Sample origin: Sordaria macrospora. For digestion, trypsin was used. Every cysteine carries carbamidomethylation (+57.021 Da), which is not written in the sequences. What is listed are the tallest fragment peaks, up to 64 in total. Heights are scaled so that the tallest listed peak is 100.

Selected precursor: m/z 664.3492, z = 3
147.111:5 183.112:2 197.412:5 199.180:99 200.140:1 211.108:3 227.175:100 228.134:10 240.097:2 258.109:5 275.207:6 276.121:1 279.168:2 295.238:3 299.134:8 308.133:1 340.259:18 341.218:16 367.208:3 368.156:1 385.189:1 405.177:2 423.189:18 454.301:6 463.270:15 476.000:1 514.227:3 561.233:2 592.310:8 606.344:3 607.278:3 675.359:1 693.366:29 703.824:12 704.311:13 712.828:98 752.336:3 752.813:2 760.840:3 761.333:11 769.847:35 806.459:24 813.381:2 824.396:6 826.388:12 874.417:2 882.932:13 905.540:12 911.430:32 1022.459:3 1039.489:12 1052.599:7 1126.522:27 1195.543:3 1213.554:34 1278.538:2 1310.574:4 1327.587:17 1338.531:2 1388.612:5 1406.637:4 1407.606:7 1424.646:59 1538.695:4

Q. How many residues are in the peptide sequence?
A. Residues: 18.

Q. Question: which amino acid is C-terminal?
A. Residue: lysine (K).

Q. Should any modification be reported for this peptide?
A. None to report.

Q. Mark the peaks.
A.
m/z 147.111: y1 +K
m/z 275.207: y2 +K
m/z 463.270: y4 +GM
m/z 592.310: y5 +E
m/z 693.366: y6 +T
m/z 824.396: y7 +M
m/z 911.430: y8 +S
m/z 1039.489: y9 +Q
m/z 1126.522: y10 +S
m/z 1213.554: y11 +S
m/z 607.278: y11++
m/z 1327.587: y12 +N
m/z 1424.646: y13 +P
m/z 712.828: y13++
m/z 1538.695: y14 +N
m/z 769.847: y14++
m/z 826.388: y15++ +L
m/z 882.932: y16++ +I
m/z 227.175: b2 +IL
m/z 340.259: b3 +I
m/z 1022.459: y9-NH3
m/z 1195.543: y11-H2O
m/z 1310.574: y12-NH3
m/z 1406.637: y13-H2O
m/z 1407.606: y13-NH3
m/z 703.824: y13-H2O++
m/z 704.311: y13-NH3++
m/z 760.840: y14-H2O++
m/z 761.333: y14-NH3++
m/z 874.417: y16-NH3++
m/z 199.180: a2
m/z 200.140: int. LN-CO
m/z 228.134: int. LN
m/z 299.134: int. PNS
m/z 341.218: int. ILN
m/z 454.301: int. LILN
m/z 514.227: int. PNSSQ

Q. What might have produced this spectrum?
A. {"ILILNPNSSQSMTEGMKK": "almost certain"}
Likely interfering peptide: SSTFVLSSSATLK (2+), giving b4 423.189, y6 606.344, y8 806.459, y10 1052.599